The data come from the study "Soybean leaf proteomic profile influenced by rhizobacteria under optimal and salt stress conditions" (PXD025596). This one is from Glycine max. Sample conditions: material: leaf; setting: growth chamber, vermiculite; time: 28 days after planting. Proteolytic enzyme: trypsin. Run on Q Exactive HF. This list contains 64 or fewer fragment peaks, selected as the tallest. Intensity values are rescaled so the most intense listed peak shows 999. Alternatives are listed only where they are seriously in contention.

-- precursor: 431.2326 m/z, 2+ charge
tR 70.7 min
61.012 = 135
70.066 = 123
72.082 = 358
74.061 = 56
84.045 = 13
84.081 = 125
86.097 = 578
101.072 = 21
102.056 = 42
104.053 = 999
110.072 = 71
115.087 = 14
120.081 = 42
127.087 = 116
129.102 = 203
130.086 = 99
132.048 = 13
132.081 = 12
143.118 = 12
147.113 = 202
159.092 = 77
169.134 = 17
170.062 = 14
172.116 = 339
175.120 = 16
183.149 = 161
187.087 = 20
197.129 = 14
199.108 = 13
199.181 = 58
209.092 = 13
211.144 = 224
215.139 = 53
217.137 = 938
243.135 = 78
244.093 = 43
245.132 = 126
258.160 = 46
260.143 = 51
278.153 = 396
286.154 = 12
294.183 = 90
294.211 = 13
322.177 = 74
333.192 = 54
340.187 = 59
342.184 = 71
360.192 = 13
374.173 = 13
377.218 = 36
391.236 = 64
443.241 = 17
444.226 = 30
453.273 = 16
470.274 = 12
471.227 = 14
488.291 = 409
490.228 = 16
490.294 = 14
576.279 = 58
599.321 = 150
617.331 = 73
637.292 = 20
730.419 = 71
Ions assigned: 104.05 imm(M), 217.14 a2, 86.10 imm(L/I), 488.29 y4, 278.15 y2, 211.14 PI internal, 129.10 y1-H2O, 147.11 y1, 183.15 PI-CO internal, 599.32 y5-H2O, 245.13 b2, 84.08 imm(K-NH3), 70.07 imm(P), 130.09 y1-NH3, 243.14 LE internal, 322.18 LEP-H2O internal, 617.33 y5, 730.42 y6, 342.18 PIM internal, 391.24 y3, 340.19 LEP internal, 215.14 LE-CO internal, 260.14 y2-H2O, 102.06 imm(E), 453.27 LEPI internal, 471.23 b4, 84.05 imm(E-H2O), 374.17 b3
Rank 1: MLEPIMK, 0.99
Precursor mass error: +0.8 ppm
Matched intensity: 74%
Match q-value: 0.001
Precursor neutral mass: 860.451 Da
Residues the ladder does not order: none